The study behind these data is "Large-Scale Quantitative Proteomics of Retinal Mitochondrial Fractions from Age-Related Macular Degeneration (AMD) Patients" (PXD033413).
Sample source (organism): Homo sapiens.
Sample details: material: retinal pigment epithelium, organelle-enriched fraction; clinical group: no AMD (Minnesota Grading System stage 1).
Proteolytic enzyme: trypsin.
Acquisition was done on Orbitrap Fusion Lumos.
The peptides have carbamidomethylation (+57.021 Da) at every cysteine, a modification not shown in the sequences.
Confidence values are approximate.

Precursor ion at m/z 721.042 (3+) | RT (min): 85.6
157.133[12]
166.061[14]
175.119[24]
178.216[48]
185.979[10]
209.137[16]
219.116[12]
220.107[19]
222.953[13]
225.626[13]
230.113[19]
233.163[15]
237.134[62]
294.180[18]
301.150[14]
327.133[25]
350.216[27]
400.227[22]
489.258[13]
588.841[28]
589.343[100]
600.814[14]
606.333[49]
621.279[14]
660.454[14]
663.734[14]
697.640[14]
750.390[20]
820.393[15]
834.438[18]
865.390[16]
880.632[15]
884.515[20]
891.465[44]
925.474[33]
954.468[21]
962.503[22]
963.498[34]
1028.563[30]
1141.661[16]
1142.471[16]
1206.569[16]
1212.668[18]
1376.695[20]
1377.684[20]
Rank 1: VHLLNAHGLDEAGIDGGGIFR
Probability correct: 0.90
Chemical formula: C95H149N29O29 | Bonds covered: 8 of 20 | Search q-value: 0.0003 | Protein match: Ubiquitin-protein ligase E3C (UBE3C, Q15386) | Residues: 754-774 | Species: Homo sapiens | Observed mass: 2160.104 Da
Matched peaks: 175.119: y1 | 209.137: a2 | 237.134: b2 | 350.216: b3 | 606.333: y6 | 834.438: y8 | 891.465: y9 | 962.503: y10 | 1206.569: y12